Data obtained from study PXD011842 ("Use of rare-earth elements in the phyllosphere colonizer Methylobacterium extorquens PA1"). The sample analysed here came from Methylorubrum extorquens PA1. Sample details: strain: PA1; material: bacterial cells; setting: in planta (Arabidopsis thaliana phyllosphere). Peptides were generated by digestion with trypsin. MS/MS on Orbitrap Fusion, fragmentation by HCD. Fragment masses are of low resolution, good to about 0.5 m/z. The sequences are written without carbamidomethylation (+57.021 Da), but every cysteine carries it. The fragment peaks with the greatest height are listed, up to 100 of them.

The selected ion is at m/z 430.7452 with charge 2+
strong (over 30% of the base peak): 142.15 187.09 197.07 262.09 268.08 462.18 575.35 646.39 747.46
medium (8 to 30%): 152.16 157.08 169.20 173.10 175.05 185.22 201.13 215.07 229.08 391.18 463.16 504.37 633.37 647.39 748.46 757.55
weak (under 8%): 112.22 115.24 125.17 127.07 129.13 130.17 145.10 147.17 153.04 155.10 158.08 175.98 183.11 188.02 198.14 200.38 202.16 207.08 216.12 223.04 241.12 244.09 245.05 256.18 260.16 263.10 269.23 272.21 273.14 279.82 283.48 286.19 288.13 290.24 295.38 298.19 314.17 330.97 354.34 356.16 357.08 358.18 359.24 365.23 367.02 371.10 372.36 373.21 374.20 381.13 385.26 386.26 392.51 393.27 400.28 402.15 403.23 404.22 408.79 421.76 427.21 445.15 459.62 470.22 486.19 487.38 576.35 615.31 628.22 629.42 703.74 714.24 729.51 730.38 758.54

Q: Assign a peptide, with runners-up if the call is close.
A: LTALAESR
Certainty: 99%

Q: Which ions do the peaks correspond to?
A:
157.08  y1-H2O
175.05  y1
187.09  a2
197.07  b2-H2O
215.07  b2
245.05  y2-NH3
262.09  y2
268.08  b3-H2O
286.19  b3
391.18  y3
445.15  y4-NH3
462.18  y4
463.16  y4 iso1
575.35  y5
576.35  y5 iso1
646.39  y6
647.39  y6 iso1
747.46  y7

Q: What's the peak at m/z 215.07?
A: Assignment for m/z 215.07: b2, i.e. the first 2 residues (LT), charge 1+.

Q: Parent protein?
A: Ferritin-like domain-containing protein (BK022_08380, A0A1S1P6T4), residues 154 to 161.